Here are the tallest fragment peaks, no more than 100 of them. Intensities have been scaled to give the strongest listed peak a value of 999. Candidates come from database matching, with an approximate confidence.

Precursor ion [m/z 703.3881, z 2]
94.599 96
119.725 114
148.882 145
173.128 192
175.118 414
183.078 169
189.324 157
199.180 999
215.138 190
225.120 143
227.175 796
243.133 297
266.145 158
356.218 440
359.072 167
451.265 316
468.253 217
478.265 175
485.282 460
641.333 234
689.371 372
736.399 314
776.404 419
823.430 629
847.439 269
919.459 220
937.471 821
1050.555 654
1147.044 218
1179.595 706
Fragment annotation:
* 175.12 = y1
* 199.18 = a2
* 215.14 = internal LE-CO
* 227.18 = b2
* 243.13 = internal LE
* 356.22 = b3
* 451.27 = y3
* 736.40 = y6
* 823.43 = y7
* 919.46 = y8-H2O
* 937.47 = y8
* 1050.56 = y9
* 1179.60 = y10
Top hit: ILELNSGVEYLR
ID confidence: almost certain, 99%
Alternatives: n/a
Molecular formula: C63H104N16O20 | Precursor mass error: +0.3 ppm | Bond coverage: 7 of 11 | Measured neutral mass: 1404.762 Da | Order taken from the database: G7-E9, Y10-L11

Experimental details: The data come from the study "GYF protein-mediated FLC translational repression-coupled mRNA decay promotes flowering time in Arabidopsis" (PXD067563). Species sampled: Arabidopsis thaliana. The sample: material: seedlings; time: 1 week old; genotype: wild type; treatment: GFP-Trap pull-down; extract: GFP-Trap immunoprecipitate, on-bead digest. Proteolysis: trypsin. Data were collected with HCD fragmentation on Orbitrap Eclipse.